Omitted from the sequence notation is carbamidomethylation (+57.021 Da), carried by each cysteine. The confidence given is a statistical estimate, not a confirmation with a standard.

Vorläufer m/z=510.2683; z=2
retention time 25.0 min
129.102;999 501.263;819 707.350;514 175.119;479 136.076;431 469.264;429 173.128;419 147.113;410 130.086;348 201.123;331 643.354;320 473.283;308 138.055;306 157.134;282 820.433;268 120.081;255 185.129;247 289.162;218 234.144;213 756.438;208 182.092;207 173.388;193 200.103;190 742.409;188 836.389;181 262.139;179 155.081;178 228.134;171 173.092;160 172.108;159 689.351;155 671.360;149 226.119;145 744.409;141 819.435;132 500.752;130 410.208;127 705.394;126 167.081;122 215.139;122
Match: QAISM[Oxidation]AINR
Estimated confidence: 50%
Close rivals: QAISM[Oxidation]ALNR, 50%
Measured neutral mass: 1018.522 Da
Peaks accounted for, assuming the first:
y(1)	175.119
y(2)	289.162
y(4)	473.283
y(6)	707.350
y(7)	820.433
b(2)	200.103
y(6)-CH4SO	643.354
y(7)-CH4SO	756.438
b(2)-H2O	182.092
a(2)	172.108
prec-H2O^2	501.263

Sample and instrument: Sample details: organism: human gut microbiota; material: fecal microbes (stool). Peptides were produced with trypsin as the protease. Instrument and fragmentation method: Orbitrap Fusion, HCD.